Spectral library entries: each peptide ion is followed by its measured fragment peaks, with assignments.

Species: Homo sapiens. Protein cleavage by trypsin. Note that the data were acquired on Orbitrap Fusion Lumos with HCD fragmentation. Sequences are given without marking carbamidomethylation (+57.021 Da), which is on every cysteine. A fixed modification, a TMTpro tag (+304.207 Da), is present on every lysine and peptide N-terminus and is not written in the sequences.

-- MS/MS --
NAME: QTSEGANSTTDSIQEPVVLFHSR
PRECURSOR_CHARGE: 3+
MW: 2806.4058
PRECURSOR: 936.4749
#	mz	rel. int. (%)	label
1	169.133	9	int PV-28
2	175.119	4	y1
3	178.405	94
4	178.412	17
5	178.415	4
6	197.128	4	int PV
7	240.098	5	int QE-18
8	258.108	8	int QE
9	262.151	9	y2
10	286.103	4	int TDS-18
11	296.197	4	int PVV
12	304.114	5	int TDS
13	371.193	3	int IQE
14	382.183	3	y3-17
15	387.151	5
16	399.210	13	y3
17	404.212	10
18	405.162	3	int STTD
19	433.273	12	b1
20	439.731	8
21	477.779	6	y8(2+)
22	531.263	13
23	534.322	13	b2
24	540.268	15
25	546.278	18	y4
26	573.275	4
27	581.787	6
28	597.822	3	y10-17(2+)
29	621.353	13	b3
30	623.800	3
31	632.311	9
32	659.362	21	y5
33	715.331	5
34	724.834	3
35	742.347	3
36	750.395	25	b4
37	758.431	19	y6
38	807.417	21	b5
39	850.459	5	a6
40	857.499	5	y7
41	878.454	34	b6
42	954.551	100	y8
43	992.497	27	b7
44	1061.519	4	b8-18
45	1065.585	4	y9-18
46	1079.529	17	b8
47	1083.594	32	y9
48	1162.566	4	b9-18
49	1180.576	11	b9
50	1193.645	3	y10-18
51	1194.630	13	y10-17
52	1211.652	44	y10
53	1281.622	4	b10
54	1324.739	9	y11
55	1396.652	7	b11
56	1411.770	8	y12
57	1412.771	8	y12 M+1
58	1465.675	8	b12-18
59	1483.684	7	b12
60	1526.796	7	y13
61	1596.765	3	b13
62	1627.842	4	y14
63	1628.847	7	y14 M+1
64	1821.207	5
Confidence: very strong, 99%